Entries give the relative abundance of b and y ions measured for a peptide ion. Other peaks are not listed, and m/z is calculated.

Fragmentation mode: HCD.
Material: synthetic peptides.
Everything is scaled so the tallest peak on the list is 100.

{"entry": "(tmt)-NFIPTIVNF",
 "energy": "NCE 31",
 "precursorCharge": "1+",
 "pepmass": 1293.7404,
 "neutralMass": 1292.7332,
 "peaks": [[280.129, 1, "y2"], [344.213, 13, "b1"], [491.282, 77, "b2"], [604.366, 100, "b3"], [690.382, 8, "y6"], [701.418, 2, "b4"], [802.466, 17, "b5"], [803.466, 1, "y7"], [915.550, 16, "b6"], [1014.619, 11, "b7"], [1128.661, 5, "b8"]]}

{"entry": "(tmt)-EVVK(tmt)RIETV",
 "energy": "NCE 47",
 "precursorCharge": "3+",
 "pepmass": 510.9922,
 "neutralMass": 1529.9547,
 "peaks": [[118.086, 19, "y1"], [219.134, 28, "y2"], [359.213, 92, "b1"], [457.807, 64, "b4²⁺"], [458.281, 100, "b2"], [487.813, 6, "y6²⁺"], [535.858, 3, "b5²⁺"], [537.348, 11, "y7²⁺"], [557.350, 29, "b3"], [586.882, 11, "y8²⁺"], [617.362, 6, "y5"], [914.608, 2, "b4"], [974.620, 2, "y6"]]}

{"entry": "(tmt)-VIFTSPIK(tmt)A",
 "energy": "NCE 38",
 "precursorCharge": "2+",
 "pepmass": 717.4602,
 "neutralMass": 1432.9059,
 "peaks": [[329.239, 100, "b1"], [442.323, 64, "b2"], [447.313, 29, "y2"], [560.397, 6, "y3"], [589.391, 37, "b3"], [657.450, 65, "y4"], [672.936, 15, "b8²⁺"], [690.439, 33, "b4"], [744.482, 33, "y5"], [777.471, 33, "b5"], [845.529, 29, "y6"], [987.608, 8, "b7"], [992.598, 33, "y7"], [1105.682, 29, "y8"]]}

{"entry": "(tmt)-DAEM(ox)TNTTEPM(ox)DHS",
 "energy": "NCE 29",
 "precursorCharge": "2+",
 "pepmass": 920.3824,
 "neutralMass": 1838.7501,
 "peaks": [[243.109, 38, "y2"], [345.197, 16, "b1"], [358.136, 18, "y3"], [416.234, 7, "b2"], [505.171, 4, "y4"], [545.277, 16, "b3"], [602.224, 100, "y5"], [692.312, 7, "b4"], [731.266, 6, "y6"], [793.360, 6, "b5"], [832.314, 6, "y7"], [867.861, 22, "b13²⁺"], [907.403, 9, "b6"], [933.362, 6, "y8"], [1008.451, 9, "b7"], [1109.498, 13, "b8"], [1238.541, 74, "b9"], [1597.656, 7, "b12"]]}

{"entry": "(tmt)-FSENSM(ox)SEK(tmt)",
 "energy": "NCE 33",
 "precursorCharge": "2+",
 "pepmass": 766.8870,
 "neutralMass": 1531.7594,
 "peaks": [[376.276, 100, "y1"], [377.239, 82, "b1"], [464.271, 32, "b2"], [505.318, 34, "y2"], [592.350, 45, "y3"], [593.313, 59, "b3"], [707.356, 34, "b4"], [739.386, 9, "y4"], [794.388, 25, "b5"], [826.418, 11, "y5"], [940.461, 16, "y6"], [941.424, 7, "b6"], [1028.456, 5, "b7"], [1069.503, 5, "y7"], [1156.535, 20, "y8"], [1157.498, 18, "b8"]]}

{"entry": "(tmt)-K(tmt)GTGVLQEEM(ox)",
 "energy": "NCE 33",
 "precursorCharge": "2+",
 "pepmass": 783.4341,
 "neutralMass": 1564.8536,
 "peaks": [[166.053, 45, "y1"], [295.096, 13, "y2"], [424.138, 3, "y3"], [451.297, 49, "b5²⁺"], [507.839, 61, "b6²⁺"], [552.197, 4, "y4"], [571.869, 98, "b7²⁺"], [587.428, 15, "b1"], [636.390, 100, "b8²⁺"], [644.450, 3, "b2"], [665.281, 2, "y5"], [700.911, 84, "b9²⁺"], [745.497, 4, "b3"], [802.519, 8, "b4"], [901.587, 23, "b5"], [1014.671, 20, "b6"], [1142.730, 13, "b7"], [1271.772, 7, "b8"], [1400.815, 2, "b9"]]}

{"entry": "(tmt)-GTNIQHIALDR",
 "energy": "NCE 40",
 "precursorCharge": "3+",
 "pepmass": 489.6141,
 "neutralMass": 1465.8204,
 "peaks": [[175.119, 48, "y1"], [287.192, 4, "b1"], [290.146, 4, "y2"], [362.709, 7, "y6²⁺"], [388.239, 14, "b2"], [403.230, 7, "y3"], [440.746, 11, "b6²⁺"], [474.267, 57, "y4"], [497.288, 1, "b7²⁺"], [502.282, 100, "b3"], [532.806, 2, "b8²⁺"], [587.351, 55, "y5"], [589.348, 1, "b9²⁺"], [615.366, 30, "b4"], [724.410, 21, "y6"], [743.425, 29, "b5"], [852.469, 4, "y7"]]}

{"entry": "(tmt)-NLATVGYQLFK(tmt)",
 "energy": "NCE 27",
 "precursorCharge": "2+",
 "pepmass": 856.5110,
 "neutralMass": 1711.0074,
 "peaks": [[344.213, 76, "b1"], [376.276, 100, "y1"], [457.297, 92, "b2"], [523.344, 61, "y2"], [528.334, 94, "b3"], [629.382, 58, "b4"], [636.428, 31, "y3"], [728.450, 75, "b5"], [764.487, 27, "y4"], [785.472, 26, "b6"], [927.550, 13, "y5"], [948.535, 15, "b7"], [984.572, 57, "y6"], [1076.594, 13, "b8"], [1083.640, 16, "y7"], [1184.688, 21, "y8"], [1189.678, 10, "b9"], [1255.725, 15, "y9"], [1336.746, 5, "b10"], [1368.809, 6, "y10"]]}

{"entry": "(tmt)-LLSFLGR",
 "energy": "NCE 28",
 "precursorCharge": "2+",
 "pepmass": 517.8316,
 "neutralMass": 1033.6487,
 "peaks": [[175.119, 100, "y1"], [232.140, 12, "y2"], [343.254, 77, "b1"], [345.224, 7, "y3"], [456.338, 35, "b2"], [492.293, 9, "y4"], [543.370, 24, "b3"], [579.325, 27, "y5"], [690.439, 47, "b4"], [692.409, 43, "y6"], [803.523, 41, "b5"], [860.544, 35, "b6"]]}